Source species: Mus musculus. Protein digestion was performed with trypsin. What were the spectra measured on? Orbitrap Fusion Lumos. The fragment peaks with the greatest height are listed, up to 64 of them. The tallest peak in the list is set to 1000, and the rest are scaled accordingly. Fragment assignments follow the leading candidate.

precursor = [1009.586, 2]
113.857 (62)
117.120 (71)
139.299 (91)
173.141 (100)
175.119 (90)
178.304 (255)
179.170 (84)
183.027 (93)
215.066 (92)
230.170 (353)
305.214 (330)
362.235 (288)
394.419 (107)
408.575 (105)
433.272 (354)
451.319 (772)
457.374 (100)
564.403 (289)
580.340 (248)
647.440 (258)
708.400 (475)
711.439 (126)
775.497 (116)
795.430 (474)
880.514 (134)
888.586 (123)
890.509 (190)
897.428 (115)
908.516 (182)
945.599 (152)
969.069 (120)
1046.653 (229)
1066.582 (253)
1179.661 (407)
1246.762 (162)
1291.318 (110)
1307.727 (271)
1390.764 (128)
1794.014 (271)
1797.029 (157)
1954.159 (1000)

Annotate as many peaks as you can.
{"451.319": "y1 +K[TMTpro]", "564.403": "y2 +L", "711.439": "y3 +M[Oxidation]", "362.235": "b1 +[TMTpro]-G", "433.272": "b2 +A", "580.340": "b3 +F", "708.400": "b4 +Q", "795.430": "b5 +S", "908.516": "b6 +L", "1066.582": "b8 +TG", "1179.661": "b9 +L", "1307.727": "b10 +Q", "647.440": "y3-CH4SO", "775.497": "y4-CH4SO", "888.586": "y5-CH4SO", "945.599": "y6-CH4SO", "1046.653": "y7-CH4SO", "1246.762": "y9-CH4SO", "890.509": "b6-H2O", "1390.764": "b11-CH4SO", "880.514": "a6", "305.214": "tag ion"}

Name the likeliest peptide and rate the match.
[TMTpro]-GAFQSLTGLQM[Oxidation]LK[TMTpro]
Confidence in the match: very strong
Could also be: -

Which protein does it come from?
Carboxypeptidase N subunit 2 (Cpn2, Q9DBB9), residues 187 to 199.

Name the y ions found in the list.
y1, y2 and y3.

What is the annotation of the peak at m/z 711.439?
For m/z 711.439, the assignment is y3: the last 3 residues (MLK), charge 1+.

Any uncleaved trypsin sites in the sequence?
It has none.